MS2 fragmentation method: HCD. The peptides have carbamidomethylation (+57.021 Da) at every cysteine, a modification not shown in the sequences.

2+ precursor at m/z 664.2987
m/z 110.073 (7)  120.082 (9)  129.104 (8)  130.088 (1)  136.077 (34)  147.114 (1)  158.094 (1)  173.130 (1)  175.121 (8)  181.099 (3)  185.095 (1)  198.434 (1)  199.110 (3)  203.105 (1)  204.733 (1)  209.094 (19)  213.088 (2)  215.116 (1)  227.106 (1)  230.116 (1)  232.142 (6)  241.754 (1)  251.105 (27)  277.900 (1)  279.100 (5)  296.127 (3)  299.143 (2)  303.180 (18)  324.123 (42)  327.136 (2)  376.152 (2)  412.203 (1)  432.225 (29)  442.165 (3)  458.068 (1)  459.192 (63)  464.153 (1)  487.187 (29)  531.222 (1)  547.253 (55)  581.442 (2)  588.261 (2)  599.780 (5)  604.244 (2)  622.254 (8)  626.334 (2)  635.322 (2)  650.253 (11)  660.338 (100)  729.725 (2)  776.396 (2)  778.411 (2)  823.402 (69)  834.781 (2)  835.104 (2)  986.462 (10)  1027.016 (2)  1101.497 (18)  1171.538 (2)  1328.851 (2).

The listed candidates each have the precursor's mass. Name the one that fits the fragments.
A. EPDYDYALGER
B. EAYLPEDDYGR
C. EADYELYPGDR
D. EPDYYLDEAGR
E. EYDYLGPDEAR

(D)
b and y ion matches: 7 for A, 3 for B, 2 for C, 12 for D and 2 for E.

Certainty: firm, 99%
Ions assigned: 175.121 -> y1 | 232.142 -> y2 | 303.180 -> y3 | 432.225 -> y4 | 547.253 -> y5 | 660.338 -> y6 | 823.402 -> y7 | 412.203 -> y7 2+ | 986.462 -> y8 | 1101.497 -> y9 | 599.780 -> y10 2+ | 227.106 -> b2 | 158.094 -> y1-NH3 | 215.116 -> y2-NH3 | 209.094 -> b2-H2O | 324.123 -> b3-H2O | 487.187 -> b4-H2O | 650.253 -> b5-H2O | 199.110 -> a2 | 185.095 -> internal-PD-CO | 213.088 -> internal-PD | 251.105 -> internal-DY-CO | 279.100 -> internal-DY | 299.143 -> internal-YY-CO | 327.136 -> internal-YY | 376.152 -> internal-PDY | 442.165 -> internal-DYY | 136.077 -> immonium Y